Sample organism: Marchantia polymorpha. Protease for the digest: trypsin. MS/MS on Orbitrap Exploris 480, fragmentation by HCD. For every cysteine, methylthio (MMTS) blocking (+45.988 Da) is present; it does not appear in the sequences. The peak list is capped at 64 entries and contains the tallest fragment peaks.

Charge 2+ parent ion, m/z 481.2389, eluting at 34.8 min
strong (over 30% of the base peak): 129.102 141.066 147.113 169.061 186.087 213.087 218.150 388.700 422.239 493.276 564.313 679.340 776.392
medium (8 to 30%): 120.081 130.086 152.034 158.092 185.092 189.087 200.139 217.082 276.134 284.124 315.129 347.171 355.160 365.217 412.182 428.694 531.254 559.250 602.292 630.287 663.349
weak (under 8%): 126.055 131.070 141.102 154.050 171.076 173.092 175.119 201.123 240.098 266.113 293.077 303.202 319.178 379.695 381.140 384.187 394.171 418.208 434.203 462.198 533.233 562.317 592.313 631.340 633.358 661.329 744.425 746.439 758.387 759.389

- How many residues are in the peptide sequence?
  10 residues in total.

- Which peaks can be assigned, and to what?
  120.081 = immonium F | 129.102 = y1-H2O | 130.086 = y1-NH3 | 147.113 = y1 | 158.092 = a2 | 169.061 = b2-NH3 | 185.092 = int. PD-CO | 186.087 = b2 | 200.139 = y2-H2O | 201.123 = y2-NH3 | 213.087 = int. PD | 218.150 = y2 | 266.113 = b3-NH3 | 276.134 = int. AGF | 284.124 = int. PDA | 315.129 = int. DAAG | 347.171 = int. AAGF | 355.160 = int. PDAA | 365.217 = y3 | 379.695 = y8-H2O^2 | 381.140 = b4-NH3 | 388.700 = y8^2 | 412.182 = int. PDAAG | 422.239 = y4 | 493.276 = y5 | 559.250 = int. PDAAGF | 564.313 = y6 | 661.329 = y7-H2O | 679.340 = y7 | 758.387 = y8-H2O | 776.392 = y8

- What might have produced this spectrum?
  ANPDAAGFAK
Certainty: very high
Not ruled out: none close

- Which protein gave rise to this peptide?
  Uncharacterized protein (AXG93_4831s1400, A0A176W8N4), residues 22 to 31.